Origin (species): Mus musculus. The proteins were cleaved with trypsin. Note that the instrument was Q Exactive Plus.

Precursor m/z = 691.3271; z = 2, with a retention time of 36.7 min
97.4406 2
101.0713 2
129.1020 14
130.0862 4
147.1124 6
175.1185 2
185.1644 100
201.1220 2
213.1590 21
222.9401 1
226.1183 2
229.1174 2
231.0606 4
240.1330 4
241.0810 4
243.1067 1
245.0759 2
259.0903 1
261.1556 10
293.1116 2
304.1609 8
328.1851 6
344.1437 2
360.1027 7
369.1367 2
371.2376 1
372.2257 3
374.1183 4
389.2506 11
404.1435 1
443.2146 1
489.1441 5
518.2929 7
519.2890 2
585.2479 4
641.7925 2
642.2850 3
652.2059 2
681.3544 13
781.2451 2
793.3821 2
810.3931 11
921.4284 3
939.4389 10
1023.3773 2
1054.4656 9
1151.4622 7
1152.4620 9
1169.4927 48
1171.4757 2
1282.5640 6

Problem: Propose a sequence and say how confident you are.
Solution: VIDDEEYEKNK, almost certain, 99%

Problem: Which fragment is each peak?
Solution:
a2+	185.1644
y9+	1169.4927
b2+	213.1590
y1-H2O+	129.1020
y5+	681.3544
y3+	389.2506
y6+	810.3931
y2+	261.1556
y7+	939.4389
y8+	1054.4656
y9-NH3+	1152.4620
y4+	518.2929
internal DDE	360.1027
y1+	147.1124
y10+	1282.5640
b3+	328.1851
internal DDEE	489.1441
internal DEE	374.1183
y1-NH3+	130.0862
internal EE-H2O	241.0810
internal DD	231.0606
y9++	585.2479
y7-H2O+	921.4284
y3-NH3+	372.2257
internal ID	229.1174
internal IDD	344.1437
internal EY	293.1116
y10++	641.7925
internal DE	245.0759
internal ID-CO	201.1220
internal EE	259.0903
b4+	443.2146
y3-H2O+	371.2376

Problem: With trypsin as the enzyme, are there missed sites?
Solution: Cleavage was missed after K9, for a total of 1.

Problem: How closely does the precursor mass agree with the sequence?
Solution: -0.9 ppm, based on a calculated m/z of 691.3277.

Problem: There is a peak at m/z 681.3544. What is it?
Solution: The ion y5+ gives the peak at m/z 681.3544; it corresponds to the last 5 residues (YEKNK), charge 1+.